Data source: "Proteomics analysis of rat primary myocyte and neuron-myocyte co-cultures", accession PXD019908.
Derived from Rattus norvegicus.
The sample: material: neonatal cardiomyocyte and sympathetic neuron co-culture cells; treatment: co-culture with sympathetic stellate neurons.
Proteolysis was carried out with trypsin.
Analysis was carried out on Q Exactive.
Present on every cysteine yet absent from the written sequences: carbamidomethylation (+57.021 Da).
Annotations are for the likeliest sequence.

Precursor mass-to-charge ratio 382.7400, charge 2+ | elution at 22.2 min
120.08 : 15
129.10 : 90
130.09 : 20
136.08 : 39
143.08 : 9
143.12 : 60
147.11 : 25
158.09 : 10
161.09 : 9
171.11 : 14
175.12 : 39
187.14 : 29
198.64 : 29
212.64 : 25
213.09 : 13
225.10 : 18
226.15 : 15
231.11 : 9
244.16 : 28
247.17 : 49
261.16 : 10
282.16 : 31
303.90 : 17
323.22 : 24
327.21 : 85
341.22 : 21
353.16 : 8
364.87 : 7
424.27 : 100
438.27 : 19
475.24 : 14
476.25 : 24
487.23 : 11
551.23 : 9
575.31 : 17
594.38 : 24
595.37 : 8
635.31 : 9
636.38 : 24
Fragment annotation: 147.11 y1+, 244.16 y2+, 341.22 y3+, 438.27 y4+, 594.38 y5+, 171.11 b2+, 327.21 b3+, 424.27 b4+, 212.64 b4++, 261.16 b5++, 129.10 y1-H2O+, 130.09 y1-NH3+, 226.15 y2-H2O+, 143.12 a2+
Top hit: AVRPPPK (probable)
Theoretical neutral mass: 763.4705 Da
Error: -6.5 ppm
Explained intensity: 53%
Backbone bonds with an ion: 5 of 6
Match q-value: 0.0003
Taxon: Rattus norvegicus
Order not shown by the fragments: A1-V2